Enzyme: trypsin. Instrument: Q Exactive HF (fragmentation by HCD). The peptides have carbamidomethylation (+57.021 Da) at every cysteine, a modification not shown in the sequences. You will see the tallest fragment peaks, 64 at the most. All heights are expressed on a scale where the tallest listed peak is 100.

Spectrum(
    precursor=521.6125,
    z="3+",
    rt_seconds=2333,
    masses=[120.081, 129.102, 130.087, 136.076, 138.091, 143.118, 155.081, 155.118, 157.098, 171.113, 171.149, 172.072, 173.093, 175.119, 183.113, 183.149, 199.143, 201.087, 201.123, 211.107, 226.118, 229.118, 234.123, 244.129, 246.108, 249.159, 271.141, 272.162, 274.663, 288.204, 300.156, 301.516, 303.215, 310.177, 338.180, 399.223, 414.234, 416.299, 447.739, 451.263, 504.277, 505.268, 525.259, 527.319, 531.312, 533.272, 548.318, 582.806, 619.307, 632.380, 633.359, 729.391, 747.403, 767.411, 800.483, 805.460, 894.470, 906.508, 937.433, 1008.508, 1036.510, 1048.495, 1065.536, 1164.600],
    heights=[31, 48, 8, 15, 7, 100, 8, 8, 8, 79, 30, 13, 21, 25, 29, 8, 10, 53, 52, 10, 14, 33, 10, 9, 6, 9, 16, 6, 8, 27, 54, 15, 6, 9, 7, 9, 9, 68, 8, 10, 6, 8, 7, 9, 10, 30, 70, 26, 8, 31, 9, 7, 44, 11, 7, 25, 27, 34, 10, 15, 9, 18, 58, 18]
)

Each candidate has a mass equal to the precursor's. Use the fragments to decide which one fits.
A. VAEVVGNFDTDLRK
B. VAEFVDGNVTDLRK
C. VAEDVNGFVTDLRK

A. The counts of b and y ions that match are 14 for A, 5 for B and 5 for C.

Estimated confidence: 99%
Marked peaks: 120.081 imm F, 129.102 y1-18, 130.087 y1-17, 143.118 a2, 157.098 internal VG, 171.113 b2, 171.149 internal VV-28, 172.072 internal GN, 173.093 internal AE-28, 199.143 internal VV, 201.087 internal AE, 201.123 internal EV-28, 211.107 internal EV-18, 229.118 internal EV, 271.141 internal VGN, 272.162 a3, 300.156 b3, 303.215 y2, 399.223 b4, 416.299 y3, 447.739 y7^2+, 533.272 y9^2+, 582.806 y10^2+, 632.380 y5, 729.391 y6-18, 747.403 y6, 894.470 y7, 1008.508 y8, 1065.536 y9, 1164.600 y10
Looks chimeric with: KAVDKITGSLPLYR [z=3] - 175.119 y1, 338.180 y2, 414.234 b4, 548.318 y4, 805.460 y7, 906.508 y8